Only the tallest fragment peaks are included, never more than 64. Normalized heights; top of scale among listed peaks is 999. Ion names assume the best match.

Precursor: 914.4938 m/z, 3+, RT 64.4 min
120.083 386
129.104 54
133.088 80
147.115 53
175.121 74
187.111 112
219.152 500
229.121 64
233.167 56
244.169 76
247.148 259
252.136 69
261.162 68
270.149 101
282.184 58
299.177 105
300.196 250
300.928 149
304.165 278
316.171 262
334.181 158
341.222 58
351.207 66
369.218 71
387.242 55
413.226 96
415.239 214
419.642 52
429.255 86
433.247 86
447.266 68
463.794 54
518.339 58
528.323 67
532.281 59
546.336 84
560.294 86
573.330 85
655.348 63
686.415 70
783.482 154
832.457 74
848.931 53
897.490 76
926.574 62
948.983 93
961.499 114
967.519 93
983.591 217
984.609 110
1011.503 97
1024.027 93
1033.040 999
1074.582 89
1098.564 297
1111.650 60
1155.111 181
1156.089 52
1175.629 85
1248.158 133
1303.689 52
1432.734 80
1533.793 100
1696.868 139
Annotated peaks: Imm-F at 120.08, y1 at 175.12, int. VS at 187.11, a2 at 219.15, b2 at 247.15, int. PAT-18 at 252.14, int. PAT at 270.15, int. SVL-18 at 282.18, int. SVL at 300.20, y2 at 304.17, b3-18 at 316.17, b3 at 334.18, int. PATV at 369.22, int. LMPA at 413.23, b4-18 at 415.24, b4 at 433.25, a5 at 518.34, b5-18 at 528.32, int. PATVY at 532.28, b5 at 546.34, y7 at 832.46, y14(2+) at 848.93, y16(2+) at 948.98, y8 at 961.50, y18-18(2+) at 1024.03, y18(2+) at 1033.04, y9 at 1074.58, y19(2+) at 1098.56, y20(2+) at 1155.11, y10 at 1175.63, y22(2+) at 1248.16, y11 at 1303.69, y12 at 1432.73, y13 at 1533.79, y14 at 1696.87
Interpretation: FVSVLMPATVYTEQTIEATIKDER 90%
Modifications: none
Matched intensity: 71%
Bonds covered: 16 of 23
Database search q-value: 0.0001
Taxon: Brochothrix thermosphacta
Observed mass: 2740.460 Da
Order not shown by the fragments: F1-V2, P7-A8, T9-V10, A18-D22

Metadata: Experimental condition: material: bacterial cells; medium: meat simulation medium; time: exponential growth phase. For digestion, trypsin was used. Precursors were fragmented using HCD; instrument: Q Exactive HF-X.